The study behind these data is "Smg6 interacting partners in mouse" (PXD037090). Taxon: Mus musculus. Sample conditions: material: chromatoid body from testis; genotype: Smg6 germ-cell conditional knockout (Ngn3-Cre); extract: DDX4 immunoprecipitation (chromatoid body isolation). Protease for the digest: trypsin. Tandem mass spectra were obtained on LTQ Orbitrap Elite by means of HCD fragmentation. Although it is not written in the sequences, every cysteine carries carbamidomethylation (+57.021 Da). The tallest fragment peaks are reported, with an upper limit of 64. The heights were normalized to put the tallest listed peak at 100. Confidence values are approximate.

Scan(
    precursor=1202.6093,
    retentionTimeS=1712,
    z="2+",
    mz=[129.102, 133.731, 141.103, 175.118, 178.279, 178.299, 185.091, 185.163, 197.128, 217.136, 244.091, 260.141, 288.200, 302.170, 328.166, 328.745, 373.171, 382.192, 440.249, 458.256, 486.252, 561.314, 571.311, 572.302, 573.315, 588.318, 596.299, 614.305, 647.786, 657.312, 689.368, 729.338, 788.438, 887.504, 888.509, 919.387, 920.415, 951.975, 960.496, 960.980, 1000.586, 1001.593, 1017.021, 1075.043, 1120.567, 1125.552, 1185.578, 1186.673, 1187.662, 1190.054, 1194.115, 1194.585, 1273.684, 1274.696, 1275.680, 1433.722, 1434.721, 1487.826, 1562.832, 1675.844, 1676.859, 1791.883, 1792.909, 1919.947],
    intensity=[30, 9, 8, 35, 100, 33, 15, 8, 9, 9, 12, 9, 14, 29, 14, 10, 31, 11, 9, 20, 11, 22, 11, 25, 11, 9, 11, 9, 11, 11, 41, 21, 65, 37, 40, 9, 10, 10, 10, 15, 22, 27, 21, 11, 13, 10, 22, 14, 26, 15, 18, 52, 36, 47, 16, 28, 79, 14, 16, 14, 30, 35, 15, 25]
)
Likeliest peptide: VGTDIQDNKCSWLVVQCLLR 99%
Modifications: only the fixed ones; Elemental formula: C103H170N30O32S2; Calculated mass: 2403.2039 Da; Precursor mass error: +0.1 ppm; Share of listed intensity explained: 41%; Bond coverage: 14 of 19; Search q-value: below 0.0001; Neutral mass: 2403.204 Da
Marked peaks:
a2 129.102
y1 175.118
y2 288.200
b4 373.171
a5 458.256
b5 486.252
y4 561.314
b6-H2O 596.299
b6 614.305
y5 689.368
b7 729.338
y6 788.438
y7 887.504
y7 iso1 888.509
y8 1000.586
y8 iso1 1001.593
y9 1186.673
y10 1273.684
y10 iso1 1274.696
y11 1433.722
y13 1675.844